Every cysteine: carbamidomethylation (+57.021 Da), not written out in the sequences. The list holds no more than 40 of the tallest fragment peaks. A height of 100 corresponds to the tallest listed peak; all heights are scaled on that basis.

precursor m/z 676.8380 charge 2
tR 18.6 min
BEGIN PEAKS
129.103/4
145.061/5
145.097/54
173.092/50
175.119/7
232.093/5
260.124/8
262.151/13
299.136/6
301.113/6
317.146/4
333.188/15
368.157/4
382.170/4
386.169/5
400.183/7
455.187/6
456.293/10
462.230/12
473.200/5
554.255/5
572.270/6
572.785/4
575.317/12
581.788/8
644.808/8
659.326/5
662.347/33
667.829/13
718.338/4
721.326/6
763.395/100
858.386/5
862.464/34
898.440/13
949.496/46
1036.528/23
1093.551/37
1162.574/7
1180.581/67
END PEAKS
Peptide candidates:
1) TASGSSVTSLEGTR (99%)
Modified residues: none
Molecular formula: C53H93N17O24
Monoisotopic mass: 1351.6579 Da
Explained intensity: 84%
Backbone bonds with an ion: 11 of 13
Taxon: Mus musculus
Precursor neutral mass: 1351.661 Da
Ion assignments:
y1	175.119
y3	333.188
y4	462.230
y5	575.317
y6	662.347
y7	763.395
y8	862.464
y9	949.496
y10	1036.528
y11	1093.551
y12	1180.581
b2	173.092
b3	260.124
b4	317.146
y12-H2O	1162.574
y12-H2O++	581.788
b4-H2O	299.136
b5-H2O	386.169
b6-H2O	473.200
b7-H2O	572.270
a2	145.097
parent-H2O++	667.829
int(SG)	145.061
int(SGS)	232.093

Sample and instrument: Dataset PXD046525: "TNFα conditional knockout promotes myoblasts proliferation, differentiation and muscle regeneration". The sample was obtained from Mus musculus. Proteolysis: trypsin. Instrument = Orbitrap Exploris 480; fragmentation = HCD.